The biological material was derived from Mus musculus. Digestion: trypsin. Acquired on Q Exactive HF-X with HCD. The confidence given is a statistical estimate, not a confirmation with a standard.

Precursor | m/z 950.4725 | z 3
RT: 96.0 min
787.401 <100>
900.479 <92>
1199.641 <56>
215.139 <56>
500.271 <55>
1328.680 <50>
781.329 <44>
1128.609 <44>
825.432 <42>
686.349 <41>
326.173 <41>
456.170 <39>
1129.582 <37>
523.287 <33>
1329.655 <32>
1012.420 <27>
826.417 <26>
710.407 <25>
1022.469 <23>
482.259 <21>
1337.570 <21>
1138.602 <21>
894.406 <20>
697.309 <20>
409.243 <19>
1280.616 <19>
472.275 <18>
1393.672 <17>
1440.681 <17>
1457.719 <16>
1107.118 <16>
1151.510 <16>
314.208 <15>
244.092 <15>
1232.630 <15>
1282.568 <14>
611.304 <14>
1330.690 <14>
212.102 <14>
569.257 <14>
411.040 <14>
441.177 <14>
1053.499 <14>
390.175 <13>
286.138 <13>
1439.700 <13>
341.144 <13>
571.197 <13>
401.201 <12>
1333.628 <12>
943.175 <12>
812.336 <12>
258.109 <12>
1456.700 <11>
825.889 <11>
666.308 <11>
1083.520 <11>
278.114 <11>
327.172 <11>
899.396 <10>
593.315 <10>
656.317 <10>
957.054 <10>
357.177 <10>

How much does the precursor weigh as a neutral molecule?
That works out to 2848.396 Da: (m/z − 1.00728) × 3.

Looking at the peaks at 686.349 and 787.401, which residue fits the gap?
The interval measures 101.052 and matches threonine (T), residue mass 101.048.

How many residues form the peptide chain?
It contains 25 residues.

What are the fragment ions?
215.139 = b2+, 244.092 = internal DQ, 258.109 = internal QE, 278.114 = internal YN, 286.138 = internal VGE, 314.208 = b3+, 326.173 = internal PLD, 341.144 = internal PDQ, 357.177 = internal QDL, 409.243 = y3+, 441.177 = internal YNY, 456.170 = internal DPDQ, 472.275 = a5+, 482.259 = b5-H2O+, 500.271 = b5+, 523.287 = y4+, 569.257 = internal PDQDL, 656.317 = y11-NH3++, 666.308 = internal PLDPDQ, 686.349 = y5+, 710.407 = b7+, 787.401 = y6+, 825.432 = b8+, 900.479 = y7+, 1128.609 = y9+, 1199.641 = y10+, 1280.616 = b12+, 1328.680 = y11+, 1393.672 = b13+, 1439.700 = y12-NH3+

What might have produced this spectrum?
{"TLVGEPLDPDQDLQEADILTYNYVK": "99%"}

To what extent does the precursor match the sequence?
Calc. m/z 950.4746, error -2.2 ppm.

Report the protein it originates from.
HECT domain E3 ubiquitin protein ligase 4 (Hectd4, E9Q2E4), residues 4151 to 4175.

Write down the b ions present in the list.
b2, b3, b5, b7, b8, b12 and b13.